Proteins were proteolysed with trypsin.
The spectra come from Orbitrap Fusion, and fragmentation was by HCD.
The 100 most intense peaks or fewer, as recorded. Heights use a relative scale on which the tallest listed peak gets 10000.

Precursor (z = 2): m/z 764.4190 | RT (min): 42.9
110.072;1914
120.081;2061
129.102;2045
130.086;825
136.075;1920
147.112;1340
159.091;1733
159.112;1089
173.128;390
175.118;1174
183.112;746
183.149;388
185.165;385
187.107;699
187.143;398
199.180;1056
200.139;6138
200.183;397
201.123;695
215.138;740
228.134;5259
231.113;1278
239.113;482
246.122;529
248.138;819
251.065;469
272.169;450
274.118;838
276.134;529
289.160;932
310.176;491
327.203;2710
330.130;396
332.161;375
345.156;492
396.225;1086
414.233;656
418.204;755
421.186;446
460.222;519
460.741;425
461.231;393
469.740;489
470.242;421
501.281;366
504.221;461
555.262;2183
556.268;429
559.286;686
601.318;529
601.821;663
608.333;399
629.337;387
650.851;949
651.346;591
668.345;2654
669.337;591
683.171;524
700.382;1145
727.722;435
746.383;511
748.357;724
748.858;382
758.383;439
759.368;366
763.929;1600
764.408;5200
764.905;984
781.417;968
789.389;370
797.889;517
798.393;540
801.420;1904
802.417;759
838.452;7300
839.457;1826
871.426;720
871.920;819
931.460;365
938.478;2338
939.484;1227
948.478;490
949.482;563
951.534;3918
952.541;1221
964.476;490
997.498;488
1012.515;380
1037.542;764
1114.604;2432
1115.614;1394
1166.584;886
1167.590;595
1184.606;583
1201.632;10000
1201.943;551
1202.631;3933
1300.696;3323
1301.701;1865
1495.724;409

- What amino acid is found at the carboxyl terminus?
  That is arginine (R).

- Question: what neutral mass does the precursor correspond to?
  By the relation M = (m/z − 1.00728) × 2, M is 1526.823 Da.

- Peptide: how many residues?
  13 residues.

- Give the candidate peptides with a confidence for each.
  {"NLVSYLGILHENR": "confident, 99%"}

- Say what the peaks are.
  110.072 H immonium
136.075 Y immonium
159.112 int. VS-CO
175.118 y1
187.107 int. VS
200.139 a2
228.134 b2
289.160 y2
310.176 b3-NH3
327.203 b3
396.225 b4-H2O
414.233 b4
418.204 y3
555.262 y4
556.268 y4 isotope
559.286 b5-H2O
601.318 y10++
601.821 y10++ isotope
650.851 y11++
668.345 y5
838.452 y7
839.457 y7 isotope
951.534 y8
952.541 y8 isotope
1114.604 y9
1115.614 y9 isotope
1184.606 y10-NH3
1201.632 y10
1202.631 y10 isotope
1300.696 y11
1301.701 y11 isotope

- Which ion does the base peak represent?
  The peak at m/z 1201.632 comes from y10, that is, the last 10 residues (SYLGILHENR), charge 1+.